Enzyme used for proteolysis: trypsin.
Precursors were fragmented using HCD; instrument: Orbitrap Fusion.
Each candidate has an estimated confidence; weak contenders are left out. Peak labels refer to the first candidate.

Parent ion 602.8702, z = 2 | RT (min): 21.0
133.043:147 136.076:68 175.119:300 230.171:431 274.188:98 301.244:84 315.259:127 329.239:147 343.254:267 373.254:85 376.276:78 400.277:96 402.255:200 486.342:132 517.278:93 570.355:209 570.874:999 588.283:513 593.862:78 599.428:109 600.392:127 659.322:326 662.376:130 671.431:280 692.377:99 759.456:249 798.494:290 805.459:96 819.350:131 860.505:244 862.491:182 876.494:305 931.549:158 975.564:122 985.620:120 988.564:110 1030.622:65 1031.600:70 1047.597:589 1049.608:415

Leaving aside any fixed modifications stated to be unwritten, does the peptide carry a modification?
Yes, the peptide is modified: a TMT 6/10/11-plex tag on the N-terminus.

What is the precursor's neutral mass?
It is 1203.726 Da, since (m/z − 1.00728) × 2 gives that value.

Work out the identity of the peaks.
175.119 y1, 274.188 y2, 692.377 y6, 805.459 y7, 876.494 y8, 329.239 b1, 400.277 b2, 600.392 b4, 671.431 b5, 931.549 b7, 1030.622 b8, 517.278 y4-NH3, 301.244 a1, 593.862 p-H2O++, 136.076 imm. Y, 230.171 cleaved tag

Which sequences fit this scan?
(tmt)-VALSAPYVR [90%]

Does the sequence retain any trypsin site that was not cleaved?
There are none.